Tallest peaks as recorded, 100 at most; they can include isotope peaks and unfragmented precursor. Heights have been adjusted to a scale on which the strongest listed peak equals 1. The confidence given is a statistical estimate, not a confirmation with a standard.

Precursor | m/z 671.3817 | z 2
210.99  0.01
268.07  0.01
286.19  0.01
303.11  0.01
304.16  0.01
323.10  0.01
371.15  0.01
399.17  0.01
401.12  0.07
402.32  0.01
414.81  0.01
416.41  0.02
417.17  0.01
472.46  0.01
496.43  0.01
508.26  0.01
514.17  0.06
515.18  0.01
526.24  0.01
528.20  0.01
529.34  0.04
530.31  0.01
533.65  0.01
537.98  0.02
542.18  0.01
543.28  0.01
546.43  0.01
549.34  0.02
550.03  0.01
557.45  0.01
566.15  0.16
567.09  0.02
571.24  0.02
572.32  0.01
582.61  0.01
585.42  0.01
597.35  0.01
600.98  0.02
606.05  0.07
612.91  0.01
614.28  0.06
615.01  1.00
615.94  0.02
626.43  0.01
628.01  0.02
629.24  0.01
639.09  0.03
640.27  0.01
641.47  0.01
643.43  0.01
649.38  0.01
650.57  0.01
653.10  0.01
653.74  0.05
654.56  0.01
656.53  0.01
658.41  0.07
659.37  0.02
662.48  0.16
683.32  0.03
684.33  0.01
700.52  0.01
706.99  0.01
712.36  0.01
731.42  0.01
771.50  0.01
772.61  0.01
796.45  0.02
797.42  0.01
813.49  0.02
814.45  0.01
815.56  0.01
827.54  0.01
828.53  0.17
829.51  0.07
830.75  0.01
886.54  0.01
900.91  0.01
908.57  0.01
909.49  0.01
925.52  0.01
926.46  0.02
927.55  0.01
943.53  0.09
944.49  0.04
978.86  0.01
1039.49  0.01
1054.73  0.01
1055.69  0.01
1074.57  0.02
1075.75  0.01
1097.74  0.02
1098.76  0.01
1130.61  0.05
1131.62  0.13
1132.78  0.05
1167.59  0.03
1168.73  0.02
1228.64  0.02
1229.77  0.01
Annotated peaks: y_11^2 615.01, y_7 828.53, prec-H2O^2 662.48, y_10^2 566.15, y_10 1131.62, y_8 943.53, y_7 iso1 829.51, y_5 658.41, b_5 514.17, y_10 iso1 1132.78, y_4 529.34, y_8 iso1 944.49, b_11 1167.59, y_5 iso1 659.37, y_3 416.41, b_8 813.49, y_9 1074.57, b_11 iso1 1168.73, b_5 iso1 515.18, y_4 iso1 530.31, y_9 iso1 1075.75, b_8 iso1 814.45
Candidate sequences:
1) IPGMDGIEILKR 99%
Modifications: none
Chemical formula: C59H104N16O17S
Error: +0.2 ppm
Bonds covered: 9 of 11
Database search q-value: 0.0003

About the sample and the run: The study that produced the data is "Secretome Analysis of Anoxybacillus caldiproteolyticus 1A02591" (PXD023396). The sample is from Thermaerobacillus caldiproteolyticus. Culture supernatant after 12 h at 55°C in casein medium; proteins precipitated with TCA/acetone, denatured in guanidine-HCl, reduced, alkylated, trypsin digested, ZipTip C18 desalted; LC-MS/MS on LTQ Orbitrap Elite. Sample conditions: strain: 1A02591; material: culture supernatant (secretome); medium: casein medium (0.3% casein, 0.2% yeast extract, artificial seawater, pH 7.5); time: 12 h growth at 55°C; extract: TCA/acetone precipitated proteins, trypsin digest; genome: JAEILW000000000. Peptides were generated by digestion with trypsin. Acquired on LTQ Orbitrap Elite with CID. Fragment masses are of low resolution, good to about 0.5 m/z.